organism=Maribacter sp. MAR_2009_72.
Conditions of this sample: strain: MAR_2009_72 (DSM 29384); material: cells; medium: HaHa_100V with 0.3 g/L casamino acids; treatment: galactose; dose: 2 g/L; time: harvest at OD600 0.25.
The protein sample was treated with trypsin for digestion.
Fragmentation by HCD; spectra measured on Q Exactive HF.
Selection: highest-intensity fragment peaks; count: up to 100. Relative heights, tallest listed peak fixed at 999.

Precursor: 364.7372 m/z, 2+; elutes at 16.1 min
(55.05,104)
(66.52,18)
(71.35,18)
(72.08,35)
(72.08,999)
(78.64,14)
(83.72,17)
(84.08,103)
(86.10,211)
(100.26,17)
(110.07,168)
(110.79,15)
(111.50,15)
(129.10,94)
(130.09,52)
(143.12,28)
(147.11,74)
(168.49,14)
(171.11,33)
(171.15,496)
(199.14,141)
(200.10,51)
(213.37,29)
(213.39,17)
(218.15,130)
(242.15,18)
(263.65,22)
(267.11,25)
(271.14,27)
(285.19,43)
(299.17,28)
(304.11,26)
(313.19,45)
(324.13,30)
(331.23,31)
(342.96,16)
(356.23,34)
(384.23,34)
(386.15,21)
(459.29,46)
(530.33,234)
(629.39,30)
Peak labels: 147.11 [y1 +K], 218.15 [y2 +A], 331.23 [y3 +I], 459.29 [y5 +GA], 530.33 [y6 +A], 629.39 [y7 +V], 199.14 [b2 +VV], 129.10 [y1-H2O], 130.09 [y1-NH3], 171.15 [a2], 143.12 [int. VA-CO], 171.11 [int. VA], 200.10 [int. AGA], 242.15 [int. GAI], 299.17 [int. VAGA], 313.19 [int. AGAI], 72.08 [Imm-V], 84.08 [Imm-K-NH3], 86.10 [Imm-L/I]
Plausible peptides:
  VVAGAIAK	99%
Modifications: none
Calculated monoisotopic mass: 727.4592 Da
Error: +0.9 ppm
Matched intensity: 79%
Cleavages seen: 6 of 7
Measured neutral mass: 727.460 Da
Order taken from the database: G4-A5